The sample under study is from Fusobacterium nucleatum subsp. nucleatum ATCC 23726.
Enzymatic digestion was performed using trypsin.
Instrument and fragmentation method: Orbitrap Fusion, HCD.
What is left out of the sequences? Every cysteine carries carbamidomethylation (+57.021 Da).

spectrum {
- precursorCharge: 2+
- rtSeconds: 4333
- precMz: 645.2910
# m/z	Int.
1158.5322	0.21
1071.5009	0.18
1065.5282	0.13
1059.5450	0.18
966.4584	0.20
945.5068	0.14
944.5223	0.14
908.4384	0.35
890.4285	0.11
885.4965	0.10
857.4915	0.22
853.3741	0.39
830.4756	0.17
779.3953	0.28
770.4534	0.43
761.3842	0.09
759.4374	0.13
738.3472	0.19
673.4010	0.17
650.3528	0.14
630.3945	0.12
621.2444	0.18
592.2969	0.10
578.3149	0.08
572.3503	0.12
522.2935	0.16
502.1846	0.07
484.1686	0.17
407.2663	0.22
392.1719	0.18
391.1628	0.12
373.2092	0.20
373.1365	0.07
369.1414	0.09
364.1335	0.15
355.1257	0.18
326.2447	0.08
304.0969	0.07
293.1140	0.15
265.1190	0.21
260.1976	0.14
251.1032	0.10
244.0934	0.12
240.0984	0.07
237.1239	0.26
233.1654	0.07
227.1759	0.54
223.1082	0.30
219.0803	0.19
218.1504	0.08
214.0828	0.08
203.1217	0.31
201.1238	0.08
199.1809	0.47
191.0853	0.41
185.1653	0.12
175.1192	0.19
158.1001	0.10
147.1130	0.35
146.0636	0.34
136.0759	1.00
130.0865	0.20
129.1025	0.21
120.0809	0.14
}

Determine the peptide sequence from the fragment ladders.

Precursor m/z = 645.2910, charge = 2+, neutral mass = 1288.567 Da.

Here is the y series, read from the C-terminus and starting from water plus a proton (19.018):
y1 147.1130: +128.0952 = K
y2 260.1976: +113.0846 = L/I
y3 407.2663: +147.0687 = F
y4 522.2935: +115.0272 = D
y5 650.3528: +128.0593 = Q
y6 779.3953: +129.0425 = E
y7 908.4384: +129.0431 = E
y8 1071.5009: +163.0625 = Y
y9 1158.5322: +87.0313 = S
Last y ion to whole peptide (MH+): 131.04 = M

The peptide that matches is MSYEEQDFIK, with a calculated mass of 1288.565 Da. The masses do not tell L from I, so that choice is not read from the ladders.

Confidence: 99%
Assignments: {"120.0809": "imm F", "129.1025": "y1-H2O", "130.0865": "y1-NH3", "136.0759": "imm Y", "147.1130": "y1", "191.0853": "a2", "219.0803": "b2", "260.1976": "y2", "355.1257": "internal-EQD-H2O", "364.1335": "b3-H2O", "373.1365": "internal-EQD", "391.1628": "internal-QDF", "407.2663": "y3", "522.2935": "y4", "650.3528": "y5", "761.3842": "y6-H2O", "779.3953": "y6", "890.4285": "y7-H2O", "908.4384": "y7", "1071.5009": "y8", "1158.5322": "y9"}